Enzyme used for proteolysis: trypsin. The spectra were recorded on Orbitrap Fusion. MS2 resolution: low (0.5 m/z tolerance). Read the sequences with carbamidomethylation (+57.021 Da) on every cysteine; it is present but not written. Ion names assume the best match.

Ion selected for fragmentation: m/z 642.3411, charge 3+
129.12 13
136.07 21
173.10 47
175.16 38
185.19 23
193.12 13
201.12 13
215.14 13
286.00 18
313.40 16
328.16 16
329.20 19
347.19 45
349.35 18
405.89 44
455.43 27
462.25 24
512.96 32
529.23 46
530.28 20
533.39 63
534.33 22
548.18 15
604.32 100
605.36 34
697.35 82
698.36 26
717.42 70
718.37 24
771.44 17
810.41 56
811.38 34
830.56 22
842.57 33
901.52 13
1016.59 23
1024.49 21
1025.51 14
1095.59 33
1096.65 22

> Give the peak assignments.
175.16 -> y1; 347.19 -> y3; 462.25 -> y4; 533.39 -> y5; 604.32 -> y6; 717.42 -> y7; 830.56 -> y8; 901.52 -> y9; 1016.59 -> y10; 529.23 -> b5; 697.35 -> b7; 349.35 -> b7 2+; 810.41 -> b8; 405.89 -> b8 2+; 455.43 -> b9 2+; 1024.49 -> b10; 512.96 -> b10 2+; 1095.59 -> b11; 548.18 -> b11 2+; 329.20 -> y3-H2O; 530.28 -> b5 13C; 534.33 -> y5 13C; 605.36 -> y6 13C; 698.36 -> b7 13C; 718.37 -> y7 13C; 811.38 -> b8 13C; 1025.51 -> b10 13C; 1096.65 -> b11 13C

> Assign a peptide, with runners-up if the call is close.
ARGEDPALVDALLAADTAR, almost certain

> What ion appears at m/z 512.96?
Peak at m/z 512.96, assigned b10 2+: the first 10 residues (ARGEDPALVD), charge 2+.

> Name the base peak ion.
It is y6 at m/z 604.32: the last 6 residues (AADTAR), charge 1+.

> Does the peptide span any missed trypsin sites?
1, C-terminal to R2.

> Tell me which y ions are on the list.
y1, y3, y4, y5, y6, y7, y8, y9 and y10.